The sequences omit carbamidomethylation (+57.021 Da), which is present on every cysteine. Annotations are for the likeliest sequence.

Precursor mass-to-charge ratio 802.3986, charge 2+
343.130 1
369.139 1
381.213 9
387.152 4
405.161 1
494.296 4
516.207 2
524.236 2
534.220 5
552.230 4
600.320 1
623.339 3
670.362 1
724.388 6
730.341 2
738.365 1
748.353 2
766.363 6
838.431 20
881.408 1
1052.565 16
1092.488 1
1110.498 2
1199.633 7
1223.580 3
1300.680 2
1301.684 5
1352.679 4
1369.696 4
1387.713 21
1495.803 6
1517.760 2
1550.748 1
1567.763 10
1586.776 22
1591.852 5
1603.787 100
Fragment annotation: {"1603.79": "precursor", "1387.71": "y11", "838.43": "y7", "1052.57": "y8", "381.21": "y3", "1199.63": "y9", "724.39": "y6", "766.36": "b6", "534.22": "b5-H2O", "1369.70": "y11-H2O", "387.15": "b4-H2O", "494.30": "y4", "552.23": "b5", "623.34": "y5", "1223.58": "b10", "524.24": "a5", "748.35": "b6-H2O", "1300.68": "y10", "1110.50": "b9", "1092.49": "b9-H2O", "738.37": "a6", "600.32": "y9++", "405.16": "b4"}
Suggested sequence: SESTFK(+86.04)NTEISFK (good, 90%)
Modifications: hydroxyisobutyrylation on K6; Formula: C71H110N16O26; Theoretical neutral mass: 1602.7777 Da; Error: +3.1 ppm; Intensity explained: 78%; Bonds covered: 9 of 12; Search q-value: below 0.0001; Observed mass: 1602.783 Da; Order not shown by the fragments: S1-E2, S11-K13

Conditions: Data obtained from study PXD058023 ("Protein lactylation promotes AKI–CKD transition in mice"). Biological source: Mus musculus. Sample details: material: kidney. Peptides were generated by digestion with trypsin. Measured on timsTOF Pro. Note that fragments of known charge are reported as if singly charged.